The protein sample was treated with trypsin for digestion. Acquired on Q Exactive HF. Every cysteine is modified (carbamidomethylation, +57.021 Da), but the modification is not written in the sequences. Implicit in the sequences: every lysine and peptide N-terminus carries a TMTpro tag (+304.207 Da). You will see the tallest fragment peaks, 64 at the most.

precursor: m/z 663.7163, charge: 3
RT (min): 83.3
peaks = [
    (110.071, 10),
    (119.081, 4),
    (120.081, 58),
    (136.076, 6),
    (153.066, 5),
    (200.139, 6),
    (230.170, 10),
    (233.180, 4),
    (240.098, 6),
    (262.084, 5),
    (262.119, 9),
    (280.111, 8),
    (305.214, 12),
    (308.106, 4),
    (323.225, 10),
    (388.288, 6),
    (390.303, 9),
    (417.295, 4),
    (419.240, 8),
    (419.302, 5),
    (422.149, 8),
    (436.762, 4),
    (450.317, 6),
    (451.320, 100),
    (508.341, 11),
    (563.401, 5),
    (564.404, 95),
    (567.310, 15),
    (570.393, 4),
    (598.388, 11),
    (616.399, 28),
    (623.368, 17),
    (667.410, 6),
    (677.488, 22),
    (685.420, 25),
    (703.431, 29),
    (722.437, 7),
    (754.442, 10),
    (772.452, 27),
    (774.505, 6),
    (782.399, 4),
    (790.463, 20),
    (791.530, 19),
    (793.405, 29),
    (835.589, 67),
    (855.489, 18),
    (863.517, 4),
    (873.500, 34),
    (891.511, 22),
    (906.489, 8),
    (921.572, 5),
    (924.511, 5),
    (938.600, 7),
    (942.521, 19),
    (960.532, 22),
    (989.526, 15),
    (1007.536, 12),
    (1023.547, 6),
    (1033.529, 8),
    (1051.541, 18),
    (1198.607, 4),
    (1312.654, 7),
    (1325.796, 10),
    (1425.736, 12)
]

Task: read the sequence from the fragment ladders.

Precursor: m/z 663.7163; charge: 3+; neutral mass: 1988.127 Da.

y ladder (C-terminus first), start = water + proton (19.018):
y1 451.320: +432.302 = K(+304.21)
y2 564.404: +113.084 = L/I
y3 677.488: +113.084 = L/I
y4 791.530: +114.042 = N
y5 938.600: +147.070 = F
From the final y ion to the full peptide (MH+): 1050.53 = a stretch that the mass alone does not identify

Reading from the N-terminal end, the b series starts at a proton (1.007):
b 616.399: +615.392 = a stretch that the mass alone does not identify
b 703.431: +87.032 = S
b 790.463: +87.032 = S
b 891.511: +101.048 = T
b 1051.541: +160.030 = C(+57.02)
b 1198.607: +147.066 = F
b 1312.654: +114.047 = N
b 1425.736: +113.082 = L/I
Delta mass, final b ion to full peptide (MH+ minus water): 545.39 = a gap that could be K(+304.21) + L/I

Result: [615.392 Da]SSTCFNLLK, incomplete where a mass is shown. I and L are not distinguished.

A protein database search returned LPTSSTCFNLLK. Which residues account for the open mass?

The gap of 615.392 is [TMTpro]-LPT, calculated 615.392.
The peptide's calculated mass is 1988.126 Da.

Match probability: 99%
Assigned peaks: 120.081 Imm-F, 262.084 internal TC, 262.119 internal FN, 280.111 internal CF-CO, 305.214 intact tag, 308.106 internal CF, 390.303 a1, 422.149 internal CFN, 451.320 y1, 564.404 y2, 598.388 b3-H2O, 616.399 b3, 677.488 y3, 685.420 b4-H2O, 703.431 b4, 772.452 b5-H2O, 774.505 y4-NH3, 790.463 b5, 791.530 y4, 863.517 a6, 873.500 b6-H2O, 891.511 b6, 921.572 y5-NH3, 938.600 y5, 1023.547 a7, 1033.529 b7-H2O, 1051.541 b7, 1198.607 b8, 1312.654 b9, 1425.736 b10
Likely co-fragmented peptide: DFPELTMEVDGK, charge 3, m/z 663.69; its peaks: 508.341 y2, 567.310 b2, 623.368 y3, 722.437 y4, 793.405 b4, 906.489 b5, 1007.536 b6